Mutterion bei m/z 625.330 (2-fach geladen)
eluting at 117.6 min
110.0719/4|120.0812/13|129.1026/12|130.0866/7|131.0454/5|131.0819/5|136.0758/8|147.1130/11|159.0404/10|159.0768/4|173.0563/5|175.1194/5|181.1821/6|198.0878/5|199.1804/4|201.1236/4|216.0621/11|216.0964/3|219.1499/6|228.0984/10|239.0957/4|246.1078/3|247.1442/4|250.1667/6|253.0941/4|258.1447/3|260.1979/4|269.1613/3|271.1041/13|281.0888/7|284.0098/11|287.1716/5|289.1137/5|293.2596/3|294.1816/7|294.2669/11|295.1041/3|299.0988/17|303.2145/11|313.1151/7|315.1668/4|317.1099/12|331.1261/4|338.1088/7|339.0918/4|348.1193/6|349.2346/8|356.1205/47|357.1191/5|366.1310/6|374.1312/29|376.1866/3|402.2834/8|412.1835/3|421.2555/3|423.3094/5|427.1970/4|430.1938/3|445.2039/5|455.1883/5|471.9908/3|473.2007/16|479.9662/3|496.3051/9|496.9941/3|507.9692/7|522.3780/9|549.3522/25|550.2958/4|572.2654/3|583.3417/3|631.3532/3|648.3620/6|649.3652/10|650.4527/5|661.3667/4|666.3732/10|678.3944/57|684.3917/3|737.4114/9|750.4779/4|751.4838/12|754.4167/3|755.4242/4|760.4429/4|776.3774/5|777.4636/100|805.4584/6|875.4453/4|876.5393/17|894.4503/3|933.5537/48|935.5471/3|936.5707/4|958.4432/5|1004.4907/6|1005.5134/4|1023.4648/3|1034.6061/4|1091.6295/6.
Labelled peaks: 147.11 [y1 +K] | 303.21 [y2 +R] | 402.28 [y3 +V] | 549.35 [y4 +F] | 678.39 [y5 +E] | 777.46 [y6 +V] | 876.54 [y7 +V] | 933.55 [y8 +G] | 1034.61 [y9 +T] | 1091.63 [y10 +G] | 159.04 [b1 +(carb)-D] | 216.06 [b2 +G] | 317.11 [b3 +T] | 374.13 [b4 +G] | 473.20 [b5 +V] | 572.27 [b6 +V] | 129.10 [y1-H2O] | 130.09 [y1-NH3] | 661.37 [y5-NH3] | 760.44 [y6-NH3] | 299.10 [b3-H2O] | 356.12 [b4-H2O] | 455.19 [b5-H2O] | 131.05 [a1] | 289.11 [a3] | 445.20 [a5] | 131.08 [GT-CO internal] | 159.08 [GT internal] | 198.09 [GTG-H2O internal] | 216.10 [GTG internal] | 219.15 [FV-CO internal] | 247.14 [FV internal] | 258.14 [TGV internal] | 315.17 [GTGV internal] | 376.19 [VEF internal] | 120.08 [imm F]
Best match: (carb)-DGTGVVEFVRK (prob. 0.99)
Calculated monoisotopic mass: 1248.6463 Da
Matched intensity: 60%
Protein's organism: Homo sapiens
Measured neutral mass: 1248.645 Da

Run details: Sample source (organism): Homo sapiens. Sample conditions: strain: HEK293T; material: cells; method: Q Exactive, data-dependent MS/MS. Protease for the digest: trypsin. These are HCD spectra.